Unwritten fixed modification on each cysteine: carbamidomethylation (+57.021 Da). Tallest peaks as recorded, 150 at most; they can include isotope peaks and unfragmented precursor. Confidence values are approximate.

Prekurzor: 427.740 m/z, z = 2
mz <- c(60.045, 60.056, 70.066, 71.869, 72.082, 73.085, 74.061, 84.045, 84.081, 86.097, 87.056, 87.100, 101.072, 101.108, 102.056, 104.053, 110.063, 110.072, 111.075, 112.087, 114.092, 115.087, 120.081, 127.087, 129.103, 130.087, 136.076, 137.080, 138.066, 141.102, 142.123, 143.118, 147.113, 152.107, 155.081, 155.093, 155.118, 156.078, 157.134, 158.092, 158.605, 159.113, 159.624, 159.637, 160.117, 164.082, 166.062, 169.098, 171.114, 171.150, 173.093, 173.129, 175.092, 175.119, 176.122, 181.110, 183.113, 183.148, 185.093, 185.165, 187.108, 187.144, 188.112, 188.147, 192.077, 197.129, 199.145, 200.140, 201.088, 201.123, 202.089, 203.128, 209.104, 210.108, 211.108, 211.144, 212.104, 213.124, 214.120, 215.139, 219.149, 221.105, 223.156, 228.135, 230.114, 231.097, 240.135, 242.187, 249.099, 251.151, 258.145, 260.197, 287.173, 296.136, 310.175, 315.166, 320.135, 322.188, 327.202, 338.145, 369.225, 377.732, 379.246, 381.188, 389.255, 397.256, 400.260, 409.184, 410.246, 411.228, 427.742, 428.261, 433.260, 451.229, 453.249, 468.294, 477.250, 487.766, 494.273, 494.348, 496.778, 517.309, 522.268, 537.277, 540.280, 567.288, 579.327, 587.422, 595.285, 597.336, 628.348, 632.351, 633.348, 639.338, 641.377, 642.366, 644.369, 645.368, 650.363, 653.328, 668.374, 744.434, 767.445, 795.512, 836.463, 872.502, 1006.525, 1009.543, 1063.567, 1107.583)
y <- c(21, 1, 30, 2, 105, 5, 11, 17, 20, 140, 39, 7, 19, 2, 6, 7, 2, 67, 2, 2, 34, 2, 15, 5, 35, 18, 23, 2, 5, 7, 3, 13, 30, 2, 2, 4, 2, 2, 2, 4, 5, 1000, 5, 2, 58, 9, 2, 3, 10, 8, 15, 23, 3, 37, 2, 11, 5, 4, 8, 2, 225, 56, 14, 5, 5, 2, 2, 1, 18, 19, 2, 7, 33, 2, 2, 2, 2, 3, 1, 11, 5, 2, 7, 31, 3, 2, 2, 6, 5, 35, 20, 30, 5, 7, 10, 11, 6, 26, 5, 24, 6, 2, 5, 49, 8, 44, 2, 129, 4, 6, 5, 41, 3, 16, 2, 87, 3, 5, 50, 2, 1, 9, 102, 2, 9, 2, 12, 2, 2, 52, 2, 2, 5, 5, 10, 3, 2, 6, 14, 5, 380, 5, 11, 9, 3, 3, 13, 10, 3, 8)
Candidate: SVAEAHLK
Reliability: confident, 99%
Other possibilities: none
Chemical formula: C37H63N11O12
Monoisotopic mass: 853.4658 Da
Explained intensity: 75%
Bonds covered: 7 of 7
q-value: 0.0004
Source protein: Uncharacterized protein (SMACR_02671, A0A8S9A356)
Position in protein: 138-145
Measured neutral mass: 853.465 Da
Termini: one end was not made by the enzyme
Peak annotations:
- a1, 60.045
- imm. V, 72.082
- imm. V iso1, 73.085
- imm. E-H2O, 84.045
- imm. K-NH3, 84.081
- imm. L/I, 86.097
- imm. L/I iso1, 87.100
- imm. K, 101.108
- imm. E, 102.056
- imm. H, 110.072
- imm. H iso1, 111.075
- y1-H2O, 129.103
- y1-NH3, 130.087
- int VA-CO, 143.118
- y1, 147.113
- a2, 159.113
- a2 iso1, 160.117
- b2-H2O, 169.098
- int VA, 171.114
- int AE-CO, 173.093
- int AH-CO, 181.110
- b2, 187.108
- b2 iso1, 188.112
- int AE, 201.088
- int AE iso1, 202.089
- int AH, 209.104
- int AH iso1, 210.108
- int HL-CO, 223.156
- b3-H2O, 240.135
- y2-H2O, 242.187
- int HL, 251.151
- b3, 258.145
- y2, 260.197
- int EAH-H2O, 320.135
- int AHL, 322.188
- int EAH, 338.145
- y3-H2O, 379.246
- y3, 397.256
- int AEAH, 409.184
- parent^2, 427.742
- int EAHL, 451.229
- y4, 468.294
- a6, 567.288
- y5-H2O, 579.327
- b6, 595.285
- y5, 597.336
- y6-H2O, 650.363
- y6, 668.374
- y7, 767.445

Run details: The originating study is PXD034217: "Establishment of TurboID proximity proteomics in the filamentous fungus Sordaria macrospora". Sample: Sordaria macrospora. Sample details: material: mycelium; medium: Sordaria Westergaard's medium with 50 nM biotin and 40 mg/L arginine; time: 4 days growth; treatment: biotin boost 10 µM, 30 min; extract: biotin affinity purification (Strep-Tactin). Peptides were produced with trypsin as the protease. The data come from Q Exactive HF. Fragment peaks have been charge-reduced to 1+ wherever their charge could be determined.